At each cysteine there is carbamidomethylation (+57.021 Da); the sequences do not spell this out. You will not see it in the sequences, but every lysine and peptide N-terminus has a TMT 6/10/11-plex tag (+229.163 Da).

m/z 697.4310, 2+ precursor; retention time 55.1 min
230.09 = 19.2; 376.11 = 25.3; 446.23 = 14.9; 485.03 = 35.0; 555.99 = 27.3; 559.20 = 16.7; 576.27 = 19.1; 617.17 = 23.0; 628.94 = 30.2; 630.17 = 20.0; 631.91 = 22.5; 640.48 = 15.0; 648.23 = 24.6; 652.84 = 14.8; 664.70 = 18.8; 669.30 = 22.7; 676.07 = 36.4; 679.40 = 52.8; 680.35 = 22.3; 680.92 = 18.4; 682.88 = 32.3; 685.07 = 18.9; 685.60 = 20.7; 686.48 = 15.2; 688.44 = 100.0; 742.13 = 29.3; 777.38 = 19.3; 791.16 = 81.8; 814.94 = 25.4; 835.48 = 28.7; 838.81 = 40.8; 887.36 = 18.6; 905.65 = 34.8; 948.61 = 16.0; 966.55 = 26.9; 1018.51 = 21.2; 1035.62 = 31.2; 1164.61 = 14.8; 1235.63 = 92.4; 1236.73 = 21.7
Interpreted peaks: 376.11 (y1), 835.48 (y5), 948.61 (y6), 1035.62 (y7), 446.23 (b2), 559.20 (b3), 777.38 (b5), 905.65 (b6), 1018.51 (b7), 887.36 (b6-H2O)
First choice: ESLFAQLK
ID confidence: near certain, 99%
Modifications: only the fixed ones
Chemical formula: C59[13C]8H110N12[15N]2O17
Share of listed intensity explained: 19%
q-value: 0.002
Source protein: Tryptophan synthase alpha chain (trpA, Q8X7B5)
Residues: 5-12
Organism: Escherichia coli
Measured neutral mass: 1392.847 Da
Cleavage: one end was not made by the enzyme
Residues the ladder does not order: F4-A5

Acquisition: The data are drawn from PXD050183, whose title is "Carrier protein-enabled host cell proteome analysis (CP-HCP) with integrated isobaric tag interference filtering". The sample material stems from Escherichia coli. Recorded for this sample: strain: DH5-alpha; material: cell lysate digest; medium: LB broth. Digested with trypsin. These are CID spectra acquired on Orbitrap Fusion. MS2 resolution: low (0.5 m/z tolerance).